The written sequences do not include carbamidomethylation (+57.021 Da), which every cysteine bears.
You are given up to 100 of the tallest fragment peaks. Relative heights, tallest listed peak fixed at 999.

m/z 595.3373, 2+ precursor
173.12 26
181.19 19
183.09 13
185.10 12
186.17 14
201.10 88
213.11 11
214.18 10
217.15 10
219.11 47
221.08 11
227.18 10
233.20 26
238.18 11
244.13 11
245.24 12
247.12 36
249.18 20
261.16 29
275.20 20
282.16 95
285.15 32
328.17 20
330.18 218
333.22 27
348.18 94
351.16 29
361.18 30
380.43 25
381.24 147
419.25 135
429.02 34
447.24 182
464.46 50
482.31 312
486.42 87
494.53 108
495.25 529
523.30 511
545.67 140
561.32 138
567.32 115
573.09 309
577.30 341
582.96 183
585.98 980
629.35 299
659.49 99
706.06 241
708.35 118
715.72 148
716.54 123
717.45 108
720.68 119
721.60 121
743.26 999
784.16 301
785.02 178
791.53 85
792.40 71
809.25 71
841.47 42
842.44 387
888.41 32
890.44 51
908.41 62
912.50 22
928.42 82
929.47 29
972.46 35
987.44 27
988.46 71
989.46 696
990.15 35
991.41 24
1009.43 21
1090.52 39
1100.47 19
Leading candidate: VTFVNFTVTR[Label:13C(6)]
Reliability: 0.99
Molecular formula: C49[13C]6H86N14O15; Calculated monoisotopic mass: 1188.6598 Da; Error: +0.2 ppm; Backbone bonds with an ion: 9 of 9; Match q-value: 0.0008; Protein match: Cytoplasmic dynein 1 heavy chain 1 (DYNC1H1, Q14204); Residues: 3696-3705; Residues whose order the peaks leave open: none
Annotated peaks: 173.12 a2 | 181.19 y1 | 183.09 b2-H2O | 201.10 b2 | 282.16 y2 | 330.18 b3-H2O | 348.18 b3 | 381.24 y3 | 419.25 a4 | 447.24 b4 | 482.31 y4 | 486.42 y8-H2O++ | 495.25 y8++ | 561.32 b5 | 585.98 prec-H2O++ | 629.35 y5 | 708.35 b6 | 743.26 y6 | 842.44 y7 | 890.44 b8-H2O | 908.41 b8 | 972.46 y8-NH3 | 989.46 y8 | 991.41 b9-H2O | 1009.43 b9 | 1090.52 y9

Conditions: Biological source: Homo sapiens. The study searches for cellular proteins that bind the interferon-induced antiviral protein MX2 in human 293T cells. Tagged MX2, MX1, the MX2 R11-13A mutant, GFP or GFP fused to the MX2 amino-terminal domain, or empty vector were over-expressed in cells labelled by 3-plex SILAC, affinity purified, pooled and compared by binding protein ratios. Experimental condition: strain: 293T; material: cell lysate; extract: streptavidin affinity purification. Peptides were generated by digestion with trypsin. The instrument in this experiment was LTQ Orbitrap Velos. Expect fragment mass errors of up to 0.5 m/z.